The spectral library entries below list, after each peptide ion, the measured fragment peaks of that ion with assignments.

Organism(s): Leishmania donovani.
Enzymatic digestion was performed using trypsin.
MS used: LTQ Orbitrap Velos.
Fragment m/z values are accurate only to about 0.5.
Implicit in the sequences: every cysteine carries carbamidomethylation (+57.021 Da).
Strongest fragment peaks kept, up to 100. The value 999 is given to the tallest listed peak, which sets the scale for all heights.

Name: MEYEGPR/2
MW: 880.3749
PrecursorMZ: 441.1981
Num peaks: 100
136.05 32 imm. Y
140.10 15
147.17 17
169.09 20
170.00 37
171.07 35
172.05 16
175.03 69 y1
177.03 31
178.17 16
187.09 23
188.10 95
198.04 25
201.09 23
203.06 42
213.04 19
217.08 26
218.95 32
229.19 25
231.09 38
233.01 324 a2
240.05 15
243.13 40 b2-H2O
244.07 63
246.21 20
247.10 31
248.18 43
249.07 82
255.14 18
261.04 420 b2
272.11 194 y2
274.18 30
276.16 22
277.13 25
283.01 18
286.16 20
293.09 38
300.13 18
307.13 24
311.23 22
312.18 18
315.20 22
317.19 20
319.21 33
329.14 224 y3
333.22 17
335.38 17
344.13 16
347.33 17
348.18 20
357.34 17
361.41 27
375.25 27
377.19 22
382.30 32
387.78 16
391.49 27
395.03 24
397.16 17
404.91 107
407.24 25
412.60 17
413.28 42
417.24 32
449.28 20
458.17 137 y4
466.34 25
474.32 27
476.31 26
479.22 34
488.48 19
505.32 40
507.32 29
523.28 30
525.36 34
531.22 77
535.38 16
540.39 18
553.28 48
558.25 16
562.27 32
575.36 34
579.35 27
580.33 43
587.33 20
603.37 38
605.27 148
607.34 17
610.38 19
619.30 84
621.30 999 y5
634.46 47
636.34 39
651.36 144
667.34 29
676.48 23
693.47 18
694.33 60
732.47 25
750.37 171 y6
Reliability: secure